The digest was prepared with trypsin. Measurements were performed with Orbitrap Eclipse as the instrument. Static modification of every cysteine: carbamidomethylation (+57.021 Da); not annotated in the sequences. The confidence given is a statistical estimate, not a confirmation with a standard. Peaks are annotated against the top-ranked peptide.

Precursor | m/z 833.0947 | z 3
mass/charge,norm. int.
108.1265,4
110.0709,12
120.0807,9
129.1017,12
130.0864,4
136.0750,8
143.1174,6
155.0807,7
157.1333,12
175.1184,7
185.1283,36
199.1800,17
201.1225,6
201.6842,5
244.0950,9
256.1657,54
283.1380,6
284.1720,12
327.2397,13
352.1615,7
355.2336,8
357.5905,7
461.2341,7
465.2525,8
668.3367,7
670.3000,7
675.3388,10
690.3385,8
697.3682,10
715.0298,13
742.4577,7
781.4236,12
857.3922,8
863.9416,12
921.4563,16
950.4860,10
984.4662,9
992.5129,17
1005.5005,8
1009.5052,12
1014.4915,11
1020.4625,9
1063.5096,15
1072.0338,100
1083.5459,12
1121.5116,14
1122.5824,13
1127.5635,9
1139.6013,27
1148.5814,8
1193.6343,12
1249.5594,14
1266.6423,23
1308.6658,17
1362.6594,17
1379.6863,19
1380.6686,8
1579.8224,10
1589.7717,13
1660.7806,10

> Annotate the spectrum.
- 461.2341: y4
- 697.3682: y6 +HV
- 857.3922: y7 +C
- 1020.4625: y8 +Y
- 1121.5116: y9 +T
- 1249.5594: y10 +Q
- 1362.6594: y11 +L
- 1589.7717: y13 +NL
- 1072.0338: y20++
- 185.1283: b2 +AL
- 256.1657: b3 +A
- 355.2336: b4 +V
- 1083.5459: b21++
- 129.1017: y1-H2O
- 130.0864: y1-NH3
- 1014.4915: y19-H2O++
- 1063.5096: y20-NH3++
- 1148.5814: y22-NH3++
- 157.1333: a2
- 327.2397: a4
- 155.0807: int PG
- 201.1225: int SL
- 283.1380: int PGGA
- 110.0709: Imm-H
- 136.0750: Imm-Y

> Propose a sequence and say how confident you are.
ALAVPGGASLANLLQTYCHVEANK [99%]

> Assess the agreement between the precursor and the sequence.
Computed m/z 833.1004, giving -6.9 ppm error.

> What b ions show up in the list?
b2, b3, b4 and b21.